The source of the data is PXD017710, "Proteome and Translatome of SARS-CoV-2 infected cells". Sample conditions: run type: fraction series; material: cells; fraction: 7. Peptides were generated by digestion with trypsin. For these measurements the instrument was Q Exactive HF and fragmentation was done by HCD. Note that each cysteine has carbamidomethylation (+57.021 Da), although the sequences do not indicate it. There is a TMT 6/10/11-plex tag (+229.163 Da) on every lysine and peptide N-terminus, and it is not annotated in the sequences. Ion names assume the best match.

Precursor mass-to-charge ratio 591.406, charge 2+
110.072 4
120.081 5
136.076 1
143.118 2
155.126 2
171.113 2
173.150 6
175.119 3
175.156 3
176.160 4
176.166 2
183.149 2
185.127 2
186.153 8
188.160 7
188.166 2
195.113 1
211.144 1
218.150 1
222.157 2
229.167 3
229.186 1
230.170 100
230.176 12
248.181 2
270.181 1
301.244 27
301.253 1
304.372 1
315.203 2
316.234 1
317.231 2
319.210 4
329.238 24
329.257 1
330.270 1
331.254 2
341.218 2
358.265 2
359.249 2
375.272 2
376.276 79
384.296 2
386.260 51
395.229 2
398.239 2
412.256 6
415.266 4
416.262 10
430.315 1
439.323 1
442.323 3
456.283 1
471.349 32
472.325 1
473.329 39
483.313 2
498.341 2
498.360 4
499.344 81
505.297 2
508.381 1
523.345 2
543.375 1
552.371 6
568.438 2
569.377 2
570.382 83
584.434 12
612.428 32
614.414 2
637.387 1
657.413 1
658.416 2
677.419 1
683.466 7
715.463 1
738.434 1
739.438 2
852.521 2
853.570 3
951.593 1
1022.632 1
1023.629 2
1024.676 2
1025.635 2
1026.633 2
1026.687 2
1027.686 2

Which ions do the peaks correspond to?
[(376.276, "y1"), (473.329, "y2"), (570.382, "y3"), (683.466, "y4"), (853.570, "y6"), (329.238, "b1"), (386.260, "b2"), (499.344, "b3"), (612.428, "b4"), (359.249, "y1-NH3"), (552.371, "y3-H2O"), (301.244, "a1"), (358.265, "a2"), (471.349, "a3"), (584.434, "a4"), (143.118, "int GI-CO"), (171.113, "int GI"), (183.149, "int IP-CO"), (195.113, "int PP"), (211.144, "int IP"), (230.170, "tag ion")]

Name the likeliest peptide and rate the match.
* VGIIPPK [99%]

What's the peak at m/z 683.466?
The signal at m/z 683.466 is annotated y4: the last 4 residues (IPPK), charge 1+.

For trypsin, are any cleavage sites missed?
Missed cleavages: none.

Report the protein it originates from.
26S proteasome regulatory subunit 10B (PSMC6, P62333), residues 162 to 168.

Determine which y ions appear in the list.
y1, y2, y3, y4 and y6.